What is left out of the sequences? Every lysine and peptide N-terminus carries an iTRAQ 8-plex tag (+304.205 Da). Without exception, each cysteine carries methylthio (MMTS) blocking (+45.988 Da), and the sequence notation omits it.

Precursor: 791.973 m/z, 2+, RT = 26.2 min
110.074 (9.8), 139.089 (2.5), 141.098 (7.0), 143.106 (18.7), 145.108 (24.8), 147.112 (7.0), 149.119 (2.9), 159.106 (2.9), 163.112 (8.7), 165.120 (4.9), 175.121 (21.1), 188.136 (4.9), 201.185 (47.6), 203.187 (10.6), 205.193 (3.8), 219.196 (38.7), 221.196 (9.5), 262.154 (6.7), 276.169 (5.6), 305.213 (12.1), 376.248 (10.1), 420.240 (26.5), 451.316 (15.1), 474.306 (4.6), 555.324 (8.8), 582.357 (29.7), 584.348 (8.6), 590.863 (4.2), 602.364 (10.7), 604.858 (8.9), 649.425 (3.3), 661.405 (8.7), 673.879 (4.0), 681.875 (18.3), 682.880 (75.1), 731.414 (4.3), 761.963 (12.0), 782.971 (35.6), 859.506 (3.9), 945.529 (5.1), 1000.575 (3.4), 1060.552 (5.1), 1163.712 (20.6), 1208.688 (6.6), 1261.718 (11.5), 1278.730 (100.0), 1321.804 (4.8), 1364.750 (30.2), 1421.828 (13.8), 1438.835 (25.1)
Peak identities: y1 +R 175.121; y2 +S 262.154; y4 +VI 474.306; y5 +Q 602.364; y6 +E 731.414; y7 +K 1163.712; y7²⁺ 582.357; b1 +D 420.240; b4²⁺ +KEQ 555.324; b5 +V 1208.688; b5²⁺ 604.858; b6 +I 1321.804; b6²⁺ 661.405; y5-H2O 584.348; p-H2O²⁺ 782.971; tag ion 305.213
Match: DKEQVISR
Assignment confidence: very strong
Molecular formula: C54[13C]14H119N19[15N]2O21
Calculated monoisotopic mass: 1581.9300 Da
Backbone bonds with an ion: 7 of 7
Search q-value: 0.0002
Neutral mass: 1581.931 Da
Order not shown by the fragments: none

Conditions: Species listed for the study: Lupinus albus and Lupinus mutabilis. The protein sample was treated with trypsin for digestion. Analysis was carried out on Q Exactive.